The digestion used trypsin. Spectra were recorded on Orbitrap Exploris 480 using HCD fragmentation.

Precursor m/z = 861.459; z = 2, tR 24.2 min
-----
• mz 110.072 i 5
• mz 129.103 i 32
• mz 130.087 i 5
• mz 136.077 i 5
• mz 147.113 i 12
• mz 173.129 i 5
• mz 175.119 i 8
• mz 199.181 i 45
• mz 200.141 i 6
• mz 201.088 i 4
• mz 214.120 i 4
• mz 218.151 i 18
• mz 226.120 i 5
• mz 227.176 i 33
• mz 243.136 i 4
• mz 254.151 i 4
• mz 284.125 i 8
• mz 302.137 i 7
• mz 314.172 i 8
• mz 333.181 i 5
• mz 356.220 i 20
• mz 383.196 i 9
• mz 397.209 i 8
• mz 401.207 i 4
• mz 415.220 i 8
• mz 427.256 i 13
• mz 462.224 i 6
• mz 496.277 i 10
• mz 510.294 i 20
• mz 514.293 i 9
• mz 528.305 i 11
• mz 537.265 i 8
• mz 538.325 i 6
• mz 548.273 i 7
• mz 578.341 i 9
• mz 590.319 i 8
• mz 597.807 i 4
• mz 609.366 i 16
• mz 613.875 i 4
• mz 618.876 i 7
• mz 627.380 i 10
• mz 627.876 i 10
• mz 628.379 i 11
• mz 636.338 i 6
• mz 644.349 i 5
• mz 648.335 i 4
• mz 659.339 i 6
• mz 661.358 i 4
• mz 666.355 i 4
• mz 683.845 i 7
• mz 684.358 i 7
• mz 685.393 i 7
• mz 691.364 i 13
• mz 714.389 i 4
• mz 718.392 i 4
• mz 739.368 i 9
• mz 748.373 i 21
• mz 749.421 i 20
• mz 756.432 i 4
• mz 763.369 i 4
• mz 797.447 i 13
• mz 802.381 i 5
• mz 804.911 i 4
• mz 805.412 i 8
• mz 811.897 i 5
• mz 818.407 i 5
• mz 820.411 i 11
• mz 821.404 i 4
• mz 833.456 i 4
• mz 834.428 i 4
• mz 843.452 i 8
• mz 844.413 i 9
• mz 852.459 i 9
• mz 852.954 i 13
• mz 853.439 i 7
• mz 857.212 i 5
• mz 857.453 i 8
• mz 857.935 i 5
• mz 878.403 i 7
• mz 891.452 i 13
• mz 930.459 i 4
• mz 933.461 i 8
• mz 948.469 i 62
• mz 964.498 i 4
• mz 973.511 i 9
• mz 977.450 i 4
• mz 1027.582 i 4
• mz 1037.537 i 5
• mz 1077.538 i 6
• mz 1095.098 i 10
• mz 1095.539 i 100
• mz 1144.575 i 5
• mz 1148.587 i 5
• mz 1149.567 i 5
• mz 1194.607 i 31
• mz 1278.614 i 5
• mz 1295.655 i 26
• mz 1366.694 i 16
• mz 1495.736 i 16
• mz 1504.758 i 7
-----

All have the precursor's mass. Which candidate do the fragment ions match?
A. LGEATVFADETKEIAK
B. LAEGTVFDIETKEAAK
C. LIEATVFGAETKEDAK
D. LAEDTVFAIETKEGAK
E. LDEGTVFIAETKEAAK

C, i.e. LIEATVFGAETKEDAK. Totals of matched b and y ions: 4 for A, 5 for B, 26 for C, 5 for D and 4 for E.

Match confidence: 99%
Assigned peaks: 129.103: y1-H2O | 130.087: y1-NH3 | 147.113: y1 | 199.181: a2 | 200.141: y2-H2O | 201.088: internal-EA | 218.151: y2 | 227.176: b2 | 243.136: internal-IE | 284.125: internal-EAT-H2O | 302.137: internal-EAT | 314.172: internal-IEA | 333.181: y3 | 356.220: b3 | 401.207: internal-EATV | 415.220: internal-IEAT | 427.256: b4 | 462.224: y4 | 510.294: b5-H2O | 528.305: b5 | 548.273: y10 2+ | 590.319: y5 | 597.807: y11 2+ | 609.366: b6-H2O | 627.380: b6 | 648.335: y12 2+ | 683.845: y13 2+ | 691.364: y6 | 739.368: y14-H2O 2+ | 748.373: y14 2+ | 756.432: b7-H2O | 804.911: y15 2+ | 805.412: y15 2+ isotope | 820.411: y7 | 852.459: parent-H2O 2+ | 852.954: parent-NH3 2+ | 891.452: y8 | 930.459: y9-H2O | 948.469: y9 | 1077.538: y10-H2O | 1095.539: y10 | 1194.607: y11 | 1278.614: y12-NH3 | 1295.655: y12 | 1366.694: y13 | 1495.736: y14 | 1504.758: b14